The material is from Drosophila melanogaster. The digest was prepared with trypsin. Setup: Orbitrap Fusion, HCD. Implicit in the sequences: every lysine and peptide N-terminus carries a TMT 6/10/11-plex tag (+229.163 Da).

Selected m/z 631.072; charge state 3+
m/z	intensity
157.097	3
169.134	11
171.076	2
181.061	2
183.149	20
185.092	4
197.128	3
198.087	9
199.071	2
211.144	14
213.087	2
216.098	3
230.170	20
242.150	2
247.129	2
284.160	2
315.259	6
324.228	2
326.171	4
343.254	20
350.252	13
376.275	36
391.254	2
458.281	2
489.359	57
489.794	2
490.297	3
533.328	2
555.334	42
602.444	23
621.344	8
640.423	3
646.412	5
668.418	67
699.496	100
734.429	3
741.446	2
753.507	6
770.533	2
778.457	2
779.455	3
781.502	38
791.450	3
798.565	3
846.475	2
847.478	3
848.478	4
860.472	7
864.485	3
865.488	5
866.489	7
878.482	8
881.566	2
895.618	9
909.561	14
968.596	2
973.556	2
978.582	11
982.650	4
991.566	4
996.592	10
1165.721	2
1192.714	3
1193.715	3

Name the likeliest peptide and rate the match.
LPDLIQSPVPLLK, very strong

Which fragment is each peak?
157.097	internal SP-CO
169.134	internal PV-CO
183.149	internal PL-CO
185.092	internal SP
197.128	internal PV
198.087	internal QS-H2O
211.144	internal PL
213.087	internal PD
216.098	internal QS
230.170	tag ion
242.150	internal IQ
284.160	internal SPV
315.259	a1
324.228	internal PLL
326.171	internal PDL
343.254	b1
350.252	y4(2+)
376.275	y1
489.359	y2
555.334	b3
602.444	y3
640.423	a4
668.418	b4
699.496	y4
753.507	a5
781.502	b5
798.565	y5
881.566	a6
895.618	y6
909.561	b6
968.596	a7
978.582	b7-H2O
982.650	y7
996.592	b7
1192.714	b9
1193.715	b9 13C